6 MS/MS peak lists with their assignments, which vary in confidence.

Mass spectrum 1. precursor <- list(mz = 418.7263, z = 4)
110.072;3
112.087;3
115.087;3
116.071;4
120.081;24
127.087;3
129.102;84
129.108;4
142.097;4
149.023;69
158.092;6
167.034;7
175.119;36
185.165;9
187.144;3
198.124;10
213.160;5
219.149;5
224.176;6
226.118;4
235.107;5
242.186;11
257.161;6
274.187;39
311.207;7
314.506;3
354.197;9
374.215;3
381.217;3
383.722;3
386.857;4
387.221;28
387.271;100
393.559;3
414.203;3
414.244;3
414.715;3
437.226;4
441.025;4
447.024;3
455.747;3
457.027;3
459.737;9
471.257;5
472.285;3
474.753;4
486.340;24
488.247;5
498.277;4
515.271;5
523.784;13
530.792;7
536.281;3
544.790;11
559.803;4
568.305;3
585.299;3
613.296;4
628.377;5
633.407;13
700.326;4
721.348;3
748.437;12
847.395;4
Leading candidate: LKS[+79.9663]KGSDKDFVIVR 70%; alternatively LKSKGS[+79.9663]DKDFVIVR 30%
Fragment assignments (top candidate):
112.087  imm R-NH3
120.081  imm F
158.092  y1-NH3+
175.119  y1+
185.165  int(VI-CO)
213.160  int(VI)
224.176  b2-H2O+
242.186  b2+
257.161  y2-NH3+
274.187  y2+
311.207  b3-H3PO4+
387.271  y3+
471.257  b9-H3PO4++
486.340  y4+
530.792  y9-H2O++
544.790  b10-H3PO4++
568.305  y10++
633.407  y5+
748.437  y6+

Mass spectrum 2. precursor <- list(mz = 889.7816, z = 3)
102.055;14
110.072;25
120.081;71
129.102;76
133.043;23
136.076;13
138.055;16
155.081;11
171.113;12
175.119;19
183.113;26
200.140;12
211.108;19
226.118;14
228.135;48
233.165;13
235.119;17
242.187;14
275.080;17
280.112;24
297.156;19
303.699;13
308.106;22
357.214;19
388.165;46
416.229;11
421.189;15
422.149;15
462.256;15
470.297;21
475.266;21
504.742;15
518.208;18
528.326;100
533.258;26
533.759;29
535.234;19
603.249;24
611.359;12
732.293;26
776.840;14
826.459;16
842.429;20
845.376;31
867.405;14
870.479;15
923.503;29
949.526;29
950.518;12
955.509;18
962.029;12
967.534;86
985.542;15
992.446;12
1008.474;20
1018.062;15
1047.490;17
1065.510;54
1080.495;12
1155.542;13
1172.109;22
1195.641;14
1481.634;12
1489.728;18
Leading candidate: no peptide assigned

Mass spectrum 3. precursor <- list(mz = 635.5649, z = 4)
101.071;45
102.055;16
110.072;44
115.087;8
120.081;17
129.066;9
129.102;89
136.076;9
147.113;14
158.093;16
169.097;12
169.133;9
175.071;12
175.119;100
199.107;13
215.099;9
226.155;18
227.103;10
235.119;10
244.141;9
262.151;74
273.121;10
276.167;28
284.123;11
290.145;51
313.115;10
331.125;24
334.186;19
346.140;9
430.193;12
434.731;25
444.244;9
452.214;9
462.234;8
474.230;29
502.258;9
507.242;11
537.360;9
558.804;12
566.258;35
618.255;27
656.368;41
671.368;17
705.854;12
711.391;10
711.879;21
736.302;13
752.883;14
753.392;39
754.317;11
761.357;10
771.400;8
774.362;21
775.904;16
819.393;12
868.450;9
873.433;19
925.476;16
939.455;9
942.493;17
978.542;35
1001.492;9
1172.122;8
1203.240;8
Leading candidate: unidentified

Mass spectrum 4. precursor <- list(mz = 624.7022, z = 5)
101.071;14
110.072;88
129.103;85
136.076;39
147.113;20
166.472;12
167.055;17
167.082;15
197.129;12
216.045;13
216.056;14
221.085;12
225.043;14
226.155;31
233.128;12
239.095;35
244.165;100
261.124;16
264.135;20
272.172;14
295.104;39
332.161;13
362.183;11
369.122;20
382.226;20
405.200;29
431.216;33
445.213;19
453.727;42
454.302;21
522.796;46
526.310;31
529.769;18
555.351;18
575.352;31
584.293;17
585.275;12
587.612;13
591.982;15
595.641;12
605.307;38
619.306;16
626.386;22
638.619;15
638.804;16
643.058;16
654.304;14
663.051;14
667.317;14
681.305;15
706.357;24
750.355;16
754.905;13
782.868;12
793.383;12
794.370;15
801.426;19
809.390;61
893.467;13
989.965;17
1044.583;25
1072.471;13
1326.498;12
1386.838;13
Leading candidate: no reliable match

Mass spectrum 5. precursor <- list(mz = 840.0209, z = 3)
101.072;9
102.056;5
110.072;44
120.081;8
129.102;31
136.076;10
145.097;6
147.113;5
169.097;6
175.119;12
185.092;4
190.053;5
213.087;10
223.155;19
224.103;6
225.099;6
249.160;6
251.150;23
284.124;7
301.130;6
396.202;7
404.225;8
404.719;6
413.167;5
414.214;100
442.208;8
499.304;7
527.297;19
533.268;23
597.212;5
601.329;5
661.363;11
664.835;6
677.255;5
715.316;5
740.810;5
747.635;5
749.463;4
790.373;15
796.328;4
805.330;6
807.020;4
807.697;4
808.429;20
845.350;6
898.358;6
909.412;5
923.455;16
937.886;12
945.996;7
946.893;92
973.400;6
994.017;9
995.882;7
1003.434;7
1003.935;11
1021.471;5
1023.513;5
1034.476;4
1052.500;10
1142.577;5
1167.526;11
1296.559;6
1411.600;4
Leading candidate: not identified

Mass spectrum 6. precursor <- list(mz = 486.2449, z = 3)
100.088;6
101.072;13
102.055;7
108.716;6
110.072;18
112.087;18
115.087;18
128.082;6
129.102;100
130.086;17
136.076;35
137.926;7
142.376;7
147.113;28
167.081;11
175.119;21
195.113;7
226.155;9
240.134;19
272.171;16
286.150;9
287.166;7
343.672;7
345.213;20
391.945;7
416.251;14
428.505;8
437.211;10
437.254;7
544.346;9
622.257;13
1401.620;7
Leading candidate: KPS[+79.9663]SAAYQKAPTK 55%; alternatively KPSS[+79.9663]AAYQKAPTK 30%; alternatively KPSSAAY[+79.9663]QKAPTK 10%
Fragment assignments (top candidate):
101.072  imm Q
129.102  y1-H2O+
130.086  y1-NH3+
136.076  imm Y
147.113  y1+
226.155  b2+
345.213  y3+
416.251  y4+
544.346  y5+
622.257  b6+

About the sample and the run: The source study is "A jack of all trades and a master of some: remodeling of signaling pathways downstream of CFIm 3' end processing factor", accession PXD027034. Origin (species): Homo sapiens. Spectrometer: Q Exactive HF.